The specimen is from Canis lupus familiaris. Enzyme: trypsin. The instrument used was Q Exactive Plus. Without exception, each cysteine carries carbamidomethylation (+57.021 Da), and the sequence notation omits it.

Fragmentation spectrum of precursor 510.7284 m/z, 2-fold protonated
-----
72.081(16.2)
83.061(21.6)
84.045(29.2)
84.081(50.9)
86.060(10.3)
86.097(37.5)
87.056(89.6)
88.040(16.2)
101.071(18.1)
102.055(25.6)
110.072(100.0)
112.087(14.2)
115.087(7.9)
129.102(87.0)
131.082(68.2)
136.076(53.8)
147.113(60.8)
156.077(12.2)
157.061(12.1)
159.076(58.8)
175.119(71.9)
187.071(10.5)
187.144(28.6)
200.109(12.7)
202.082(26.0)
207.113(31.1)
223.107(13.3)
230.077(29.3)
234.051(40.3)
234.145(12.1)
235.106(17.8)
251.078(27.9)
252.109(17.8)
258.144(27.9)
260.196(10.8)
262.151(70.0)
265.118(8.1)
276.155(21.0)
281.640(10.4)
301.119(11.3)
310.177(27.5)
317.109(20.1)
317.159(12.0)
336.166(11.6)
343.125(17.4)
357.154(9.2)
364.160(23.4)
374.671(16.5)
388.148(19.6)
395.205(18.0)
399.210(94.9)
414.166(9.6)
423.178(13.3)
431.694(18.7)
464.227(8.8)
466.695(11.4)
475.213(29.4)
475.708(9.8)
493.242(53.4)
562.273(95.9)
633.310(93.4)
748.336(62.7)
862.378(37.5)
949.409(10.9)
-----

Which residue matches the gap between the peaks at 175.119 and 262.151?
Delta = 87.032; match: serine (S) (residue mass 87.032).

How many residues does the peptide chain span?
The peptide has 9 residues.

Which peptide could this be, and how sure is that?
ASNDAYHSR - 99%

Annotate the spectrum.
  87.06 Imm-N
  88.04 Imm-D
  110.07 Imm-H
  112.09 Imm-R-NH3
  131.08 a2
  136.08 Imm-Y
  159.08 b2
  175.12 y1
  187.07 DA internal
  202.08 SN internal
  207.11 AY-CO internal
  230.08 ND internal
  235.11 AY internal
  262.15 y2
  281.64 y4 2+
  317.11 SND internal
  317.16 y5 2+
  374.67 y6 2+
  388.15 b4
  399.21 y3
  423.18 y7-NH3 2+
  431.69 y7 2+
  466.70 y8-NH3 2+
  475.21 y8 2+
  562.27 y4
  633.31 y5
  748.34 y6
  862.38 y7
  949.41 y8

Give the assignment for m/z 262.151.
The ion y2 gives the peak at m/z 262.151; it corresponds to the last 2 residues (SR), charge 1+.

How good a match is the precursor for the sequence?
Calculation gives m/z 510.7283, hence an error of +0.2 ppm.

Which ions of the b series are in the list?
b2 and b4.